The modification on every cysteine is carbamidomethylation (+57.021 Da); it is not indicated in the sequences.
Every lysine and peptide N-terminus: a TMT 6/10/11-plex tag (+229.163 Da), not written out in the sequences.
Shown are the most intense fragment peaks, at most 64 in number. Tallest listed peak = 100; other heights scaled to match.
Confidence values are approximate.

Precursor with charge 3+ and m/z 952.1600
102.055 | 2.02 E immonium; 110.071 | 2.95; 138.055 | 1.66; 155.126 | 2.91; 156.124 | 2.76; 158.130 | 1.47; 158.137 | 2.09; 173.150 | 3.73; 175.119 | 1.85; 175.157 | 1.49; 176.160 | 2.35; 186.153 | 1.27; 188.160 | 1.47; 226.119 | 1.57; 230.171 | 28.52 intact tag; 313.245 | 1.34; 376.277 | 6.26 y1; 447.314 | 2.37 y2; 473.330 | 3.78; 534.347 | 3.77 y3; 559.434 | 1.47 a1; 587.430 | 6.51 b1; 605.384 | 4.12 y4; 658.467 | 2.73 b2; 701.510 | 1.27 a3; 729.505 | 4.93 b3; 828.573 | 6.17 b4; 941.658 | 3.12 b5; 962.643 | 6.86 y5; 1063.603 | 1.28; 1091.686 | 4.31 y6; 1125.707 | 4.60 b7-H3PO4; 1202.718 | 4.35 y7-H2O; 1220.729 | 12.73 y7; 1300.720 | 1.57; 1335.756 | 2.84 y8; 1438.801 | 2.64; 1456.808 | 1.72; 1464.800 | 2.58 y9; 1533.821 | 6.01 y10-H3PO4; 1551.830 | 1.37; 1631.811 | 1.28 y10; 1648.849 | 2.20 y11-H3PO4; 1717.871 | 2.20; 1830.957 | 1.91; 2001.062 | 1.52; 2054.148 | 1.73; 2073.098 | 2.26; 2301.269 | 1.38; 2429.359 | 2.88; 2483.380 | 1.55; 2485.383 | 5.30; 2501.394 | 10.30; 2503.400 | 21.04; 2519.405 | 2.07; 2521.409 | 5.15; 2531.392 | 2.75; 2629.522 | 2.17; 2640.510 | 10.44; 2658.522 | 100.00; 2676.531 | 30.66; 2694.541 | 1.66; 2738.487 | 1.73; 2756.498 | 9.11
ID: KAAVLS(+79.97)DS(+79.97)EDEEKASAK - firm
Mods: phosphorylation on S6 and phosphorylation on S8
Monoisotopic mass: 2853.4585 Da
Error: -0.1 ppm
Share of listed intensity explained: 32%
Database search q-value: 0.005
From protein: Protein IWS1 homolog (IWS1, Q96ST2)
Protein positions: 393-409
Protein's organism: Homo sapiens
Neutral mass: 2853.458 Da
Residues the ladder does not order: S6-D7

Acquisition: Biological source: Homo sapiens. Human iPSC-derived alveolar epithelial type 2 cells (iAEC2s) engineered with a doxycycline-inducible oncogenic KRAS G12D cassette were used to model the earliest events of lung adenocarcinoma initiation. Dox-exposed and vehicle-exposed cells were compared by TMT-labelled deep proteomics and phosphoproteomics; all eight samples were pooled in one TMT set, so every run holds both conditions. Sample conditions: strain: iPSC line with NKX2-1 GFP and SFTPC tdTomato reporters; material: iPSC-derived alveolar epithelial type 2 cells; genotype: doxycycline-inducible KRAS G12D in AAVS1; extract: phosphopeptide enrichment; tmt mix: doxycycline vs vehicle. Digestion enzyme: trypsin. Acquired on Q Exactive HF-X. Peaks come from MaxQuant's processed lists, in which most multiply charged fragments are given as 1+.